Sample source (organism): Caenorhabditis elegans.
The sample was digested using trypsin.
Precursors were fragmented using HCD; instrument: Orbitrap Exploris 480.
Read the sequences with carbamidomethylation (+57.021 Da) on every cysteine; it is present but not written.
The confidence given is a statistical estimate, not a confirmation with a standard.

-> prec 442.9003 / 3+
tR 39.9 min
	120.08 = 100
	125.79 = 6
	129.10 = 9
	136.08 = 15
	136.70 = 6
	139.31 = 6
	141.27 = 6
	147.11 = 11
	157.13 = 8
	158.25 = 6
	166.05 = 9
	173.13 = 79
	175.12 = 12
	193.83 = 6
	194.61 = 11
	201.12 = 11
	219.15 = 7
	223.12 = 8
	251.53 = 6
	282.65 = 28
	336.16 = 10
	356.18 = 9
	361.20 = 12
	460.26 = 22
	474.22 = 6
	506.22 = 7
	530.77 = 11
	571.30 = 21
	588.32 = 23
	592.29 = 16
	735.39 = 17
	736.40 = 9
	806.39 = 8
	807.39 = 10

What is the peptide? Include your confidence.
{"HIHGFFQVWR": "confident"}

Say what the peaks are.
m/z 120.08: F immonium
m/z 588.32: y4
m/z 460.26: y3
m/z 571.30: y4-NH3
m/z 735.39: y5
m/z 592.29: b5
m/z 175.12: y1
m/z 361.20: y2
m/z 194.61: b3 2+
m/z 223.12: b4 2+

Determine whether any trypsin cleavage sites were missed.
None.

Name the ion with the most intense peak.
Ion: F immonium. m/z: 120.08. Corresponds to the immonium ion of phenylalanine.